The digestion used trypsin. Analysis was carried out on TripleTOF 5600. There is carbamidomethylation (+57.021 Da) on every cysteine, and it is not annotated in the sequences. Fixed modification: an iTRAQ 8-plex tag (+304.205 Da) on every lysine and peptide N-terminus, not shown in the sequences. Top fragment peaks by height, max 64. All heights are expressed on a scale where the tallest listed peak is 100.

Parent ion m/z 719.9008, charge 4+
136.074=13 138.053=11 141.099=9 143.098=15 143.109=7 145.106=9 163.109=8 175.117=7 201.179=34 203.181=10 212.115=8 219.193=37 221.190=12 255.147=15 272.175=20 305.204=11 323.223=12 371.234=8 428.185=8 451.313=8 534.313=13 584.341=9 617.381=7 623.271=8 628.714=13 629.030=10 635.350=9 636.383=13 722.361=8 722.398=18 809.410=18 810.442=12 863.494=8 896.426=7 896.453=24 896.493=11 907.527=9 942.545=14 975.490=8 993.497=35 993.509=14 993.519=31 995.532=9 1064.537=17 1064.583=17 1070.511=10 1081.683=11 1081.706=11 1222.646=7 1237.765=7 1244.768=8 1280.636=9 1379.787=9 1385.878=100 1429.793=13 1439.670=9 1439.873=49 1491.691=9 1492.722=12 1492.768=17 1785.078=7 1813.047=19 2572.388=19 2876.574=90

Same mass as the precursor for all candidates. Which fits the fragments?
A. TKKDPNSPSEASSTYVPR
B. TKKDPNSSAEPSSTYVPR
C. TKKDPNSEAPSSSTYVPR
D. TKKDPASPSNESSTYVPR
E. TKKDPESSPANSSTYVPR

C

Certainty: secure
Fragment assignments: 136.074: imm. Y, 175.117: y1, 255.147: y2-NH3, 272.175: y2, 371.234: y3, 534.313: y4, 628.714: b9+++, 635.350: y5, 809.410: y7, 896.453: y8, 942.545: b9++, 975.490: y9-H2O, 993.497: y9, 1064.537: y10, 1280.636: y12, 1385.878: b4, 1491.691: y14, 1813.047: b8, 2876.574: precursor